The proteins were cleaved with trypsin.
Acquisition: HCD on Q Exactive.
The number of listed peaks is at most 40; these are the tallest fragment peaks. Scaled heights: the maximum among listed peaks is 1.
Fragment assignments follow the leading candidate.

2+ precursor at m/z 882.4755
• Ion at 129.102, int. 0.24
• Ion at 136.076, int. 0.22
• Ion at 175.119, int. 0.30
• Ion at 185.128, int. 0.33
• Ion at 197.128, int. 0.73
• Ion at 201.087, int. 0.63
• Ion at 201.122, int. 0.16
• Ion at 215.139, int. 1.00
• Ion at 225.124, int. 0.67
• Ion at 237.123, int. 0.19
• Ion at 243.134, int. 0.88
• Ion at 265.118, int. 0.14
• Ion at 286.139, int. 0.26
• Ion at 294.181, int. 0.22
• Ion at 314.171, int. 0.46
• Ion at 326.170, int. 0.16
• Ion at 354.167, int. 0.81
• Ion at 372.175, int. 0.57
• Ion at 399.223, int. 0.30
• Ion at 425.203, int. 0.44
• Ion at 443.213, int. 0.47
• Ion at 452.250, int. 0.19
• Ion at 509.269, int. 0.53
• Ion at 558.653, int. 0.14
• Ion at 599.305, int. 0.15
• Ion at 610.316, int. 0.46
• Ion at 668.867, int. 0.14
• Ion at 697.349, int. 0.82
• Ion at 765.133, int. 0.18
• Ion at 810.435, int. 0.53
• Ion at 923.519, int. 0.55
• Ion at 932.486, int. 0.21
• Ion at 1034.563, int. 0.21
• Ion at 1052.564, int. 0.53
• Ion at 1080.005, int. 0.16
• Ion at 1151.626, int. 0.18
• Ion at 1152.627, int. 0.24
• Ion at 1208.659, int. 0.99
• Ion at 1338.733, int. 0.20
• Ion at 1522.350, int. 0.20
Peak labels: [(129.10, "y1-H2O+"), (185.13, "internal-AL"), (201.09, "internal-EA"), (201.12, "internal-LS"), (215.14, "a2+"), (225.12, "b2-H2O+"), (243.13, "b2+"), (286.14, "internal-GVE"), (294.18, "y2+"), (314.17, "internal-LEA"), (354.17, "b3-H2O+"), (372.18, "b3+"), (399.22, "internal-LGVE"), (425.20, "b4-H2O+"), (443.21, "b4+"), (452.25, "y4+"), (509.27, "y5+"), (610.32, "y6+"), (697.35, "y7+"), (810.44, "y8+"), (923.52, "y9+"), (1034.56, "y10-H2O+"), (1052.56, "y10+"), (1151.63, "y11+"), (1152.63, "y11+ M+1"), (1208.66, "y12+")]
Assignment: ELEALGVEILSTGGTFK
How sure: confident
Modified residues: none
Chemical formula: C79H130N18O27
Calculated mass: 1762.9353 Da
Precursor mass error: +0.7 ppm
Share of listed intensity explained: 80%
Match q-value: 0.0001
Order not shown by the fragments: E1-L2, G14-T15, F16-K17